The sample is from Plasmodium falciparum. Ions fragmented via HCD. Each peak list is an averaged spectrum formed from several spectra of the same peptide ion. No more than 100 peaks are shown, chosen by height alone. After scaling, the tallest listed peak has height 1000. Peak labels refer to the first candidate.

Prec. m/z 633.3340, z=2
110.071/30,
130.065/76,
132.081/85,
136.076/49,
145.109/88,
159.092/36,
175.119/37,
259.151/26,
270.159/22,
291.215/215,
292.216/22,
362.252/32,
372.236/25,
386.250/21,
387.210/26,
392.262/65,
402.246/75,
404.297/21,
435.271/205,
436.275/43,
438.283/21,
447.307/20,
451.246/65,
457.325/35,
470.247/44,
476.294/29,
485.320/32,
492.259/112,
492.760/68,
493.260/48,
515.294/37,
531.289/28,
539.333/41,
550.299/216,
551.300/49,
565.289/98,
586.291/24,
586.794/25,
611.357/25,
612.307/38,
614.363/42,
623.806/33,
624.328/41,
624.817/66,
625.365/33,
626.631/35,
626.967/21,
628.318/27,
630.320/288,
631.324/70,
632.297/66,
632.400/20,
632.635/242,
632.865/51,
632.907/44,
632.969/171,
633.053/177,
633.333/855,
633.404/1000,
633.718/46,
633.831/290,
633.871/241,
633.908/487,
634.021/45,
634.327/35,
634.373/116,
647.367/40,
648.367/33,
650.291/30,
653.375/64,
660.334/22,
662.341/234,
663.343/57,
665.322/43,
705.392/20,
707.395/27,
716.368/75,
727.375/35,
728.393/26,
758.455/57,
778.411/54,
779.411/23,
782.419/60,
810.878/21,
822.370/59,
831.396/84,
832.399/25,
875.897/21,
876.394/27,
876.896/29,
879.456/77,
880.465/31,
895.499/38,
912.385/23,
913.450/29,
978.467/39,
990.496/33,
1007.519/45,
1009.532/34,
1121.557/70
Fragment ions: 175.12: y1+ +R | 435.27: y3+ +FI | 550.30: y4+ +D | 665.32: y5+ +D | 778.41: y6+ +L | 879.46: y7+ +T | 1007.52: y8+ +Q | 259.15: b1+ +[iTRAQ4plex]-N | 387.21: b2+ +Q | 716.37: b5+ +TLD | 831.40: b6+ +D | 978.47: b7+ +F | 990.50: y8-NH3+ | 470.25: b3-H2O+ | 624.33: parent-H2O++ | 624.82: parent-NH3++ | 633.33: parent++ | 145.11: intact tag | 436.28: y3+ isotope | 551.30: y4+ isotope | 633.83: parent++ isotope | 779.41: y6+ isotope | 832.40: b6+ isotope | 880.47: y7+ isotope
Matches:
* [iTRAQ4plex]-NQTLDDFIR, 0.99
Modified residues: an iTRAQ 4-plex tag on the N-terminus | Elemental formula: C52[13C]3H88N15[15N]O18 | Intensity explained: 30% | Backbone bonds with an ion: 8 of 8